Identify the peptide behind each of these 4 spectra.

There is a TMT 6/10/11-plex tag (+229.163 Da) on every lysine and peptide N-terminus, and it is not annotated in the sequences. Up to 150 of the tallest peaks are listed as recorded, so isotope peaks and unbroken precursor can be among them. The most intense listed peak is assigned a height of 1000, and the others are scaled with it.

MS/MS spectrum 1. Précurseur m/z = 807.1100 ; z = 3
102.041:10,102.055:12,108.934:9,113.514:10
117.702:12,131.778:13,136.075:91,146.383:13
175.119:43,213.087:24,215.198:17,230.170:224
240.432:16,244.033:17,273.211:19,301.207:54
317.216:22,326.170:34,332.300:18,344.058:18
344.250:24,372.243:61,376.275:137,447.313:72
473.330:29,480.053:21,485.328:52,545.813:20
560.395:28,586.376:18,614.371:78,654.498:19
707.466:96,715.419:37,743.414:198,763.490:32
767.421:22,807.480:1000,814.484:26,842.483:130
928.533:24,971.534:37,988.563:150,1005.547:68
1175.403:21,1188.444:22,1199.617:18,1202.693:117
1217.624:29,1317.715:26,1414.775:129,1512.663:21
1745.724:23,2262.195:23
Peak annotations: y(1)+ +R 175.119; y(3)++ +TK 317.216; y(6)+ +PEE 988.563; y(8)+ +LT 1202.693; y(9)+ +D 1317.715; y(10)+ +P 1414.775; b(1)+ +A 301.207; b(2)+ +A 372.243; b(3)+ +L 485.328; b(4)+ +E 614.371; b(5)+ +E 743.414; b(6)+ +V 842.483; b(7)+ +Y 1005.547; b(9)+ +PD 1217.624; y(6)-NH3+ 971.534; b(9)-H2O+ 1199.617; a(1)+ 273.211; a(2)+ 344.250; a(4)+ 586.376; a(5)+ 715.419; a(6)+ 814.484; PD internal 213.087; PDL internal 326.170; immonium E 102.055; immonium Y 136.075; intact tag 230.170
Best match: AALEEVYPDLTPEETKR
Conf.: 99%

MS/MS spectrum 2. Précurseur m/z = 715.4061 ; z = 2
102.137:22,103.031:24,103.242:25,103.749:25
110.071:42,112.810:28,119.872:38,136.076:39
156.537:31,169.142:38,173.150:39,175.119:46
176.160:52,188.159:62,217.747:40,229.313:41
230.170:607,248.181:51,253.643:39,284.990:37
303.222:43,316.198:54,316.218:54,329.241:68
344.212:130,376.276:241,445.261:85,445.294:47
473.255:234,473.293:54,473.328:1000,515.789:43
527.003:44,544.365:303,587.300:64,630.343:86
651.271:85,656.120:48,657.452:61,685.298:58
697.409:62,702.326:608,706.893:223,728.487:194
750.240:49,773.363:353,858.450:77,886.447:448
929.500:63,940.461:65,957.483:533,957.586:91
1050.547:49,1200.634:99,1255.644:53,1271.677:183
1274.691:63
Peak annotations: y(1)+ +K 376.276; y(2)+ +P 473.328; y(3)+ +A 544.365; y(4)+ +L 657.452; y(5)+ +A 728.487; b(1)+ +N 344.212; b(2)+ +E 473.255; b(3)+ +N 587.300; b(4)+ +D 702.326; b(5)+ +A 773.363; b(6)+ +L 886.447; b(7)+ +A 957.483; b(4)-NH3+ 685.298; b(7)-NH3+ 940.461; a(1)+ 316.218; a(2)+ 445.261; a(6)+ 858.450; precursor-NH3++ 706.893; intact tag 230.170
Best match: NENDALAPK
Conf.: 99%

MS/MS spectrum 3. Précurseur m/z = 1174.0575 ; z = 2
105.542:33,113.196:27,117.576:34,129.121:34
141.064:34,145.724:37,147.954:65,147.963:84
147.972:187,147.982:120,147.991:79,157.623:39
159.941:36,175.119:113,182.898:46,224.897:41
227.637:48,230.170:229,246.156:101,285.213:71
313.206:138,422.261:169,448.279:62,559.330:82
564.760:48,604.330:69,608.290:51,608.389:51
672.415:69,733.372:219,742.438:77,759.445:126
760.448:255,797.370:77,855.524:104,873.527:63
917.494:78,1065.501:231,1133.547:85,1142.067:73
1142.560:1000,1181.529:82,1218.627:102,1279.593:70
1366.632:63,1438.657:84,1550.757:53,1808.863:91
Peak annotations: y(1)+ +R 175.119; y(2)+ +A 246.156; y(9)+ 1065.501; y(11)+ +VD 1279.593; y(12)+ +S 1366.632; y(14)+ +LA 1550.757; b(5)+ 797.370; b(4)-CH4SO+ 604.330; b(5)-CH4SO+ 733.372; b(7)-CH4SO+ 917.494; b(10)-CH4SO+ 1218.627; precursor-CH4SO++ 1142.067; intact tag 230.170
Best match: M(ox)YGAELASVDFQQASEEAR
Conf.: 90%

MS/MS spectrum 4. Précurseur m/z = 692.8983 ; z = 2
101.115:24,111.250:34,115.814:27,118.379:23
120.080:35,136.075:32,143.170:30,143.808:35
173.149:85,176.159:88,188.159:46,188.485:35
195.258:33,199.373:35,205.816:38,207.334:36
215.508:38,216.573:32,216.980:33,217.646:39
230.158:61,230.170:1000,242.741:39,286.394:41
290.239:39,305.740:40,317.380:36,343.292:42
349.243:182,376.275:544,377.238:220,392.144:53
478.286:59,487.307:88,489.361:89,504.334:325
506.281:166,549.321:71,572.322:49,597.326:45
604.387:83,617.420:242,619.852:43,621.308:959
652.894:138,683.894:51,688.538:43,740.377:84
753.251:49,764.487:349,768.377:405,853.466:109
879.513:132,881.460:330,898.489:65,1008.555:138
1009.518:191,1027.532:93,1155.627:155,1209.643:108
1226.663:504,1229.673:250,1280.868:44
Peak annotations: y(1)+ +K 376.275; y(2)+ +Q 504.334; y(3)+ +I 617.420; y(4)+ +F 764.487; y(5)+ +D 879.513; y(6)+ +E 1008.555; b(1)+ +F 377.238; b(2)+ +E 506.281; b(3)+ +D 621.308; b(4)+ +F 768.377; b(5)+ +I 881.460; b(6)+ +Q 1009.518; y(2)-NH3+ 487.307; a(1)+ 349.243; a(2)+ 478.286; a(4)+ 740.377; a(5)+ 853.466; precursor-H2O++ 683.894; EDF internal 392.144; immonium F 120.080; intact tag 230.170
Best match: FEDFIQK
Conf.: 99%

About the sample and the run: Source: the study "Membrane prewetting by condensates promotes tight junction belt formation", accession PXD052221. This one is from Canis lupus familiaris. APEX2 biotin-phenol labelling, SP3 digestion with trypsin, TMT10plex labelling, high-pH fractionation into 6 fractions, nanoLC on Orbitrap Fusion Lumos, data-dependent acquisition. Enzyme: trypsin. Instrument used: Orbitrap Fusion Lumos.